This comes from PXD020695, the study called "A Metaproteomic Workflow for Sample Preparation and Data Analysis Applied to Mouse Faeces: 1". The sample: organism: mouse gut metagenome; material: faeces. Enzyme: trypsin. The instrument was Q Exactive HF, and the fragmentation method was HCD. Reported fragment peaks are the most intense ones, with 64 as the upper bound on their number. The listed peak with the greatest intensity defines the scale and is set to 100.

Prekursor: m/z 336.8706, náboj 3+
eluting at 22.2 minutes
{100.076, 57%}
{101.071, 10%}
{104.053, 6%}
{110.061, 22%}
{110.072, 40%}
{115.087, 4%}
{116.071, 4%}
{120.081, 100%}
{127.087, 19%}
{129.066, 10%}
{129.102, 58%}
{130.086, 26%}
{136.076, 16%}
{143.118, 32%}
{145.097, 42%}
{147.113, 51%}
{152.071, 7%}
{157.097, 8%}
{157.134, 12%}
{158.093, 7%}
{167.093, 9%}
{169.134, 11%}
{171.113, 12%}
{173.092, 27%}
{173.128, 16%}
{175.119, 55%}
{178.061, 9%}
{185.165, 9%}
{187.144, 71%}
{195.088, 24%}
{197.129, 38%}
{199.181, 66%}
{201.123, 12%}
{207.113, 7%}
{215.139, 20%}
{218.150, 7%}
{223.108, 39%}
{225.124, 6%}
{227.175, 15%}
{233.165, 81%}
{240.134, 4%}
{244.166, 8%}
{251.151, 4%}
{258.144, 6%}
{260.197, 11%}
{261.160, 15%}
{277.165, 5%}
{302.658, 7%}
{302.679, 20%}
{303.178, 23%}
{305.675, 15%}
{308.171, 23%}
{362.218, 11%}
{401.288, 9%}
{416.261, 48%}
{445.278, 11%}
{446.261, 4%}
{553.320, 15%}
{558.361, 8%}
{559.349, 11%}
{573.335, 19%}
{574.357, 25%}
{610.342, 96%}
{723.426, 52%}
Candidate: ATIIGHIQR
Assignment confidence: 50%
Lower-ranked matches: ATILGHIQR (50%)
I/L variants: identical fragment masses.
Neutral mass: 1007.590 Da
Peaks accounted for for the leading candidate:
175.119,y1 +R
303.178,y2 +Q
416.261,y3 +I
553.320,y4 +H
277.165,y4++
610.342,y5 +G
305.675,y5++
723.426,y6 +I
362.218,y6++
173.092,b2 +AT
158.093,y1-NH3
145.097,a2
308.171,internal IGH
101.071,Imm-Q
110.072,Imm-H